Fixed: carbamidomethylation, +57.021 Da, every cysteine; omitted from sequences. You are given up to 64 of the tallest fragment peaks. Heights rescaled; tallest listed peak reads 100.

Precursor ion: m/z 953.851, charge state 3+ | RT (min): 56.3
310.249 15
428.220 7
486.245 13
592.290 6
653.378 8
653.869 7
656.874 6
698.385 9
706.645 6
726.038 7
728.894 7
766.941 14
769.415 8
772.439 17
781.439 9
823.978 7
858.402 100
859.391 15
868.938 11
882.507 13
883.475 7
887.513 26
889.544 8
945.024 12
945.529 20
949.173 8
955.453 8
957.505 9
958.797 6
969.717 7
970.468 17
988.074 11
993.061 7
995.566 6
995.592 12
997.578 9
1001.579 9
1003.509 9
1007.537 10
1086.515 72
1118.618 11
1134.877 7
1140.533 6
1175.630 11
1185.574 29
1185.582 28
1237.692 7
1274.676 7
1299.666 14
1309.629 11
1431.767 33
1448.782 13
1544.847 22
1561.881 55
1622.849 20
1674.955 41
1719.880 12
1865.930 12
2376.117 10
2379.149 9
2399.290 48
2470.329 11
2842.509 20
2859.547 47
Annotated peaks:
858.402: y7
486.245: y8 2+
1086.515: y9
1185.582: y10
1622.849: y14
868.938: y15 2+
698.385: b6
769.415: b7
882.507: b8
995.592: b9
1237.692: b11
1448.782: b13
1561.881: b14
781.439: b14 2+
1674.955: b15
887.513: b16 2+
945.024: b17 2+
1001.579: b18 2+
1719.880: y15-NH3
1431.767: b13-NH3
1544.847: b14-NH3
772.439: b14-H2O 2+
993.061: b18-NH3 2+
1299.666: b23-H2O 2+
2859.547: precursor
945.529: b17 2+ iso1
Likeliest peptide: IKNLNDALIQNPNLLVDIPCN(+0.98)ELPK (confidence 90%)
Elemental formula: C126H211N33O40S
Intensity explained: 60%
Cleavages seen: 12 of 24
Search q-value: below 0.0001
Source protein: Uncharacterized protein (D1632_12735, A0A3M7L8Y0)
Residues the ladder does not order: I1-D6, P12-N13, P19-K25

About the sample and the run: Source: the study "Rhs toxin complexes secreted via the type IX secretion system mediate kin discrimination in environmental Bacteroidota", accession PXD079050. This one is from Chryseobacterium nematophagum. Conditions of this sample: material: culture supernatant (secreted proteins); genotype: wild type; time: overnight culture; extract: TCA precipitation. Digestion was done with trypsin. The instrument used was timsTOF HT.